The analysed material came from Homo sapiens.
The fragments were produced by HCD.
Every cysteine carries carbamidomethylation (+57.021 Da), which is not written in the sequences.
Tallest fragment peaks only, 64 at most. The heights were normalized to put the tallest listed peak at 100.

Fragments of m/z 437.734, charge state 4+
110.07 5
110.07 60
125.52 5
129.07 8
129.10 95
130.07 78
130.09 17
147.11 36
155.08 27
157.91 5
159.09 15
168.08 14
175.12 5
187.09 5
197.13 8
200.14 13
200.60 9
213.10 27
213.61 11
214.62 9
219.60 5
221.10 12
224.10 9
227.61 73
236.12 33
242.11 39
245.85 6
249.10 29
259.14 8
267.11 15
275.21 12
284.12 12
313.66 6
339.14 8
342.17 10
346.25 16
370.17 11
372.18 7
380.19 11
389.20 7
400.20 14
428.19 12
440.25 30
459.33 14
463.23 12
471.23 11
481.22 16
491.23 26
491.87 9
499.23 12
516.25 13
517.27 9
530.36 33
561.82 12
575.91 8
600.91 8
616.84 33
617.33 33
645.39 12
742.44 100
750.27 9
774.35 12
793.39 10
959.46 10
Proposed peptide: PGSWAQLEHPDALAKK (prob. 99%)
Formula: C79H122N22O23
Bond coverage: 12 of 15
Species: Homo sapiens
What each peak is:
110.07 5 ?
110.07 60 imm(H)
125.52 5 ?
129.07 8 ?
129.10 95 y1-H2O+
130.07 78 ?
130.09 17 y1-NH3+
147.11 36 y1+
155.08 27 b2+
157.91 5 ?
159.09 15 imm(W)
168.08 14 ?
175.12 5 ?
187.09 5 ?
197.13 8 ?
200.14 13 ?
200.60 9 ?
213.10 27 ?
213.61 11 ?
214.62 9 ?
219.60 5 ?
221.10 12 ?
224.10 9 b3-H2O+
227.61 73 ?
236.12 33 ?
242.11 39 b3+
245.85 6 ?
249.10 29 ?
259.14 8 ?
267.11 15 ?
275.21 12 y2+
284.12 12 int PDA
313.66 6 ?
339.14 8 ?
342.17 10 ?
346.25 16 y3+
370.17 11 ?
372.18 7 ?
380.19 11 int LEH
389.20 7 ?
400.20 14 a4+
428.19 12 b4+
440.25 30 y8++
459.33 14 y4+
463.23 12 ?
471.23 11 a5+
481.22 16 b5-H2O+
491.23 26 ?
491.87 9 ?
499.23 12 b5+
516.25 13 ?
517.27 9 ?
530.36 33 y5+
561.82 12 ?
575.91 8 ?
600.91 8 ?
616.84 33 y11-NH3++
617.33 33 ?
645.39 12 y6+
742.44 100 y7+
750.27 9 ?
774.35 12 ?
793.39 10 ?
959.46 10 ?